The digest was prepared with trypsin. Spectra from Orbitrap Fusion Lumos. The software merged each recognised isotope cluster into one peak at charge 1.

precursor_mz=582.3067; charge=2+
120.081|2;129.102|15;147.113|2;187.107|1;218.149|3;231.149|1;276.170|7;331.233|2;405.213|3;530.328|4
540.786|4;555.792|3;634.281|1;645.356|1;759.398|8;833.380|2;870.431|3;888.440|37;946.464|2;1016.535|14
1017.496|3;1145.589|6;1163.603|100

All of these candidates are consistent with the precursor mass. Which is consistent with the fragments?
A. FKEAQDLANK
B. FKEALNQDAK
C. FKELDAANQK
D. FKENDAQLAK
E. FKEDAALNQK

D.

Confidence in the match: 0.99
Peak labels: [(120.081, "imm. F"), (129.102, "y1-H2O+"), (147.113, "y1+"), (218.149, "y2+"), (276.170, "b2+"), (331.233, "y3+"), (405.213, "b3+"), (530.328, "y5+"), (634.281, "b5+"), (645.356, "y6+"), (759.398, "y7+"), (833.380, "b7+"), (870.431, "y8-H2O+"), (888.440, "y8+"), (946.464, "b8+"), (1016.535, "y9+"), (1017.496, "b9+"), (1163.603, "p+")]